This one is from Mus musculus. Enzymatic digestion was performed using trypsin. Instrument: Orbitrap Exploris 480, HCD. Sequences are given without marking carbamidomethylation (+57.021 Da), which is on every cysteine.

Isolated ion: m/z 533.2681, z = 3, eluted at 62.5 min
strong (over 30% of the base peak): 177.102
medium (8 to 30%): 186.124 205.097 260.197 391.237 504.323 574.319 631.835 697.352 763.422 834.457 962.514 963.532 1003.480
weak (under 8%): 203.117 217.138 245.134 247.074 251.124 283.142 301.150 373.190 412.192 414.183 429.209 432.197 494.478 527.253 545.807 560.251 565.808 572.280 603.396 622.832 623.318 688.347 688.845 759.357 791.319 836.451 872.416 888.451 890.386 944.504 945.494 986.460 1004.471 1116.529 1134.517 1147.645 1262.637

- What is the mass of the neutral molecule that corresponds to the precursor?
  Take the m/z, subtract 1.00728, multiply what remains by 3, and you get 1596.782 Da.

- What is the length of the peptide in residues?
  Peptide length = 14 residues.

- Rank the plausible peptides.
  GFMDGKQACVLMIK
How sure: 99%

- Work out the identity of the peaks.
  a2 177.102
GK internal 186.124
b2 205.097
LM-CO internal 217.138
LM internal 245.134
MD internal 247.074
y2 260.197
DGK internal 301.150
CVL internal 373.190
y3 391.237
DGKQ internal 429.209
y4 504.323
y9(2+) 545.807
y10-NH3(2+) 565.808
y10(2+) 574.319
y5 603.396
y11-H2O(2+) 622.832
y11-NH3(2+) 623.318
y11(2+) 631.835
y12-H2O(2+) 688.347
y12-NH3(2+) 688.845
y12(2+) 697.352
y6 763.422
y7 834.457
y8-NH3 945.494
y8 962.514
y10 1147.645

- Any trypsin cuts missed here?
  The missed-cleavage count is 1, with no cut after K6.

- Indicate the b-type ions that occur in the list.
  b2.

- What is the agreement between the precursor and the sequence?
  Calculated m/z: 533.2682; error: -0.1 ppm.

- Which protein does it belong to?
  Myosin-9 (Myh9, Q8VDD5), residues 732 to 745.